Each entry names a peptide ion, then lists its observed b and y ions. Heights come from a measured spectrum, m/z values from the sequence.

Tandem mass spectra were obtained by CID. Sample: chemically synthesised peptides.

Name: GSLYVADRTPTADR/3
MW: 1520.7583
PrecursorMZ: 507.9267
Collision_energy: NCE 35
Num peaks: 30
145.0608 1 b2
175.1190 5 y1
181.0951 1 y3++
258.1448 9 b3
280.1454 57 y5++
290.1459 1 y2
330.6692 7 y6++
361.1830 6 y3
408.7198 12 y7++
421.2082 25 b4
431.7245 18 b8++
462.2307 10 y4
466.2332 26 y8++
482.2484 87 b9++
501.7518 41 y9++
520.2766 19 b5
530.7747 4 b10++
551.2860 100 y10++
559.2834 99 y5
581.2986 3 b11++
591.3137 9 b6
632.8177 91 y11++
660.3311 11 y6
674.3306 2 b13++
689.3597 32 y12++
706.3406 3 b7
816.4323 1 y7
862.4418 9 b8
931.4592 1 y8
963.4894 20 b9

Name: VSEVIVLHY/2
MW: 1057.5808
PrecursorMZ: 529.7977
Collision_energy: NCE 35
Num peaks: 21
182.0812 13 y1
187.1077 13 b2
266.1499 1 y4++
316.1503 28 b3
319.1401 48 y2
322.6920 2 y5++
372.2262 1 y6++
415.2187 48 b4
432.2242 39 y3
436.7475 9 y7++
439.2607 26 b8++
480.2635 4 y8++
528.3028 1 b5
531.2925 1 y4
627.3712 17 b6
644.3766 100 y5
740.4553 15 b7
743.4450 46 y6
872.4876 52 y7
877.5142 43 b8
959.5197 17 y8

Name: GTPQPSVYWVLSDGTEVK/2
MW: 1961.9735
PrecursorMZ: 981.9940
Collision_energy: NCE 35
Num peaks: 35
375.2238 1 y3
384.1878 1 b4
474.2558 1 y9++
476.2715 1 y4
481.2405 1 b5
533.2930 4 y5
567.2955 1 y10++
568.2725 1 b6
648.3199 2 y6
667.3409 2 b7
698.3614 1 y12++
735.3519 6 y7
790.4037 6 y14++
830.4043 1 b8
848.4360 7 y8
854.4330 1 y15++
902.9594 100 y16++
947.5044 4 y9
953.4833 1 y17++
1016.4836 1 b9
1115.5520 2 b10
1133.5837 6 y10
1228.6361 1 b11
1296.6471 10 y11
1315.6681 1 b12
1395.7155 2 y12
1430.6951 1 b13
1482.7474 1 y13
1487.7166 1 b14
1579.8003 21 y14
1588.7642 1 b15
1707.8589 1 y15
1717.8068 1 b16
1804.9116 1 y16
1816.8752 1 b17

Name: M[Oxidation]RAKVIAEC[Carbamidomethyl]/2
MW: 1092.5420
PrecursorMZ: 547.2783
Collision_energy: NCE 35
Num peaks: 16
179.0485 43 y1
304.1438 15 b2
308.0911 9 y2
360.1915 6 y6++
375.1809 19 b3
379.1282 23 y3
393.7364 10 b7++
458.2577 100 b8++
473.7606 22 y8++
492.2122 17 y4
503.2759 10 b4
602.3443 22 b5
715.4283 81 b6
786.4655 55 b7
790.4128 7 y7
915.5081 56 b8

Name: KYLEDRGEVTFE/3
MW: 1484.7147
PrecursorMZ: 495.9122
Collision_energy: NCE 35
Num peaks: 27
148.0604 5 y1
203.1284 1 b3++
292.1656 1 b2
295.1288 8 y2
325.1632 1 b5++
396.1765 2 y3
403.2138 1 b6++
405.2496 2 b3
419.2087 1 y7++
431.7245 2 b7++
496.2458 1 b8++
534.2922 1 b4
541.2435 1 y9++
545.7800 9 b9++
596.3038 32 b10++
597.7855 3 y10++
624.2875 1 y5
649.3192 1 b5
669.8381 100 b11++
679.3171 1 y11++
681.3090 1 y6
805.4203 1 b6
862.4418 1 b7
991.4843 1 b8
1081.4796 1 y9
1090.5527 1 b9
1194.5637 1 y10